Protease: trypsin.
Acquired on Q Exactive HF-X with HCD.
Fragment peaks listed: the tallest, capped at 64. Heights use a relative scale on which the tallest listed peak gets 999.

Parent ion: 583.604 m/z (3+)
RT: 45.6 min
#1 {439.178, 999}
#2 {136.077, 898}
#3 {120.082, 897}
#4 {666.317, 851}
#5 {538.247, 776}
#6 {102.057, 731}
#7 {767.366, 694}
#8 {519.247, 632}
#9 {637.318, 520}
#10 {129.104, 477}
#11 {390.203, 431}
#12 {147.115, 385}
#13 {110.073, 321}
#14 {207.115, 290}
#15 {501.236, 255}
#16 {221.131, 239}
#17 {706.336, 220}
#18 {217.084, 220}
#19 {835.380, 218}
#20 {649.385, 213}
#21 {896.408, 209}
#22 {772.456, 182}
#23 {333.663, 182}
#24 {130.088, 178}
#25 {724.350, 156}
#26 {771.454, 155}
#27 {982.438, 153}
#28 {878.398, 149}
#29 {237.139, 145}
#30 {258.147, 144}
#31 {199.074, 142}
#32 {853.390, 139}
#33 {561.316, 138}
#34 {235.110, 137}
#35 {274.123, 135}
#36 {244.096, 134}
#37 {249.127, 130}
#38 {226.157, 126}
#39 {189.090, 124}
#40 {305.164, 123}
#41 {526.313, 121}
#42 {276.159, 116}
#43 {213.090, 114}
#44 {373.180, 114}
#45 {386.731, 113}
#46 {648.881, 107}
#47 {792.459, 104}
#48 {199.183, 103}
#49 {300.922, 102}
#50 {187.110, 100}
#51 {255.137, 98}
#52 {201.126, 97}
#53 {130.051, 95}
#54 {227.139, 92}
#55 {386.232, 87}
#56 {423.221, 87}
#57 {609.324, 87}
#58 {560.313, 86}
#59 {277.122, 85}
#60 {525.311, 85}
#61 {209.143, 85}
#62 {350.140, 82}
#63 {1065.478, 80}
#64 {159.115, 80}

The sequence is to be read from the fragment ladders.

The precursor is at m/z 583.604, its charge is 3+, and its neutral mass is 1747.790 Da.

From the C-terminus, the y series, with water plus one proton (19.018) as its origin:
y1 147.115: +128.097 = K
y2 276.159: +129.044 = E
y3 390.203: +114.044 = N
y4 519.247: +129.044 = E
y5 666.317: +147.070 = F
y6 767.366: +101.049 = T
y7 896.408: +129.042 = E
The whole peptide (MH+) lies 852.39 above the last y ion, matching an unresolved gap

b ions read from the N-terminal end; the starting point is a proton (1.007):
b ion 439.178: +438.171 = an unresolved gap
b ion 538.247: +99.069 = V
b ion 637.318: +99.071 = V
b ion 724.350: +87.032 = S
b ion 853.390: +129.040 = E
b ion 982.438: +129.048 = E

From these steps alone: <438.171>VVSEETFENEK.

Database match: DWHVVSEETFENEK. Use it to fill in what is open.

438.171 = DWH (calculated 438.165)
Peptide mass: 1747.769 Da (calculated).

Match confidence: very high, 99%
Interpreted peaks: 102.06 -> imm. E; 110.07 -> imm. H; 120.08 -> imm. F; 129.10 -> y1-H2O; 130.09 -> y1-NH3; 147.12 -> y1; 159.12 -> int(VS-CO); 187.11 -> int(VS); 189.09 -> int(SE-CO); 199.07 -> int(SE-H2O); 209.14 -> int(HV-CO); 217.08 -> int(SE); 221.13 -> int(TF-CO); 237.14 -> int(HV); 244.10 -> int(EN); 249.13 -> int(TF); 258.15 -> y2-H2O; 274.12 -> a2; 276.16 -> y2; 277.12 -> int(FE); 333.66 -> y5++; 373.18 -> y3-NH3; 390.20 -> y3; 423.22 -> int(WHV); 439.18 -> b3; 501.24 -> y4-H2O; 519.25 -> y4; 538.25 -> b4; 609.32 -> a5; 637.32 -> b5; 666.32 -> y5; 706.34 -> b6-H2O; 724.35 -> b6; 767.37 -> y6; 835.38 -> b7-H2O; 853.39 -> b7; 878.40 -> y7-H2O; 896.41 -> y7; 982.44 -> b8; 1065.48 -> b9-H2O